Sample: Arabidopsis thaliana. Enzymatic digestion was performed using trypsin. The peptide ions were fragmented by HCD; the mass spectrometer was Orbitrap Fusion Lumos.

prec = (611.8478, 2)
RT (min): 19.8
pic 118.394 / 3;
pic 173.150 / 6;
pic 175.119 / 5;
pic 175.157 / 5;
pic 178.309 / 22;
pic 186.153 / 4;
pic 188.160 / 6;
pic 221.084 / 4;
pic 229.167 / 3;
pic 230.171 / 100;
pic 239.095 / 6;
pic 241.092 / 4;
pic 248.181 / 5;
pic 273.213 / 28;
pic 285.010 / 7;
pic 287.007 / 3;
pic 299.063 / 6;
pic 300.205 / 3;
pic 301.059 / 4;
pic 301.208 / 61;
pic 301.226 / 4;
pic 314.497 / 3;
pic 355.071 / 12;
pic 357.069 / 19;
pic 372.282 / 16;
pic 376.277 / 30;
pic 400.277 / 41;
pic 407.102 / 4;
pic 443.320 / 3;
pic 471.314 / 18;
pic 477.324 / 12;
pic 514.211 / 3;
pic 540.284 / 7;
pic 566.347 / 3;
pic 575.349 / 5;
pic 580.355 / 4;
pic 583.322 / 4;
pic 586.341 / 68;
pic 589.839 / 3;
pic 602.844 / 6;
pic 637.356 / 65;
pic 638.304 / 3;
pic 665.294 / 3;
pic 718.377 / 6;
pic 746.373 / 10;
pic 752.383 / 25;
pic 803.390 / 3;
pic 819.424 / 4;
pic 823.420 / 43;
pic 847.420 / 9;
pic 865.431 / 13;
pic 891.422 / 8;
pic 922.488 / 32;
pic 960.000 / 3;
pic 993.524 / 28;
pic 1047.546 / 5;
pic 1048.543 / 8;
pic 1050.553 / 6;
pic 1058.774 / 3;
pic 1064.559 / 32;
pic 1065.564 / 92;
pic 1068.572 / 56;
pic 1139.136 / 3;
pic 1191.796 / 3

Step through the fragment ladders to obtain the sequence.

Taking the precursor at m/z 611.8478 with its charge of 2+, we get a neutral mass of 1221.681 Da.

The y series is read from the C-terminus and starts from water plus a proton (19.018):
y1 376.277: +357.259 = K(+229.16)
y2 477.324: +101.047 = T
y3 637.356: +160.032 = C(+57.02)
y4 752.383: +115.027 = D
y5 823.420: +71.037 = A
y6 922.488: +99.068 = V
From the last y ion to the whole peptide (MH+): 300.20 = A with the terminal +229.16

b series, N-terminal residue first, counted from a proton (1.007):
b1 301.208: +300.201 = A with the terminal +229.16
b2 400.277: +99.069 = V
b3 471.314: +71.037 = A
b4 586.341: +115.027 = D
b5 746.373: +160.032 = C(+57.02)
b6 847.420: +101.047 = T
The gap from the last b ion to the whole peptide (MH+, less water) is 357.26, which corresponds to K(+229.16)

This spectrum was matched to (tmt)-AVADC(cam)TK(tmt), which has a computed mass of 1221.679 Da.

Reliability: secure
Fragment ions: 376.28: y1, 477.32: y2, 637.36: y3, 752.38: y4, 823.42: y5, 922.49: y6, 301.21: b1, 400.28: b2, 471.31: b3, 586.34: b4, 746.37: b5, 847.42: b6, 273.21: a1, 372.28: a2, 443.32: a3, 718.38: a5, 819.42: a6, 602.84: precursor-H2O^2+, 230.17: whole tag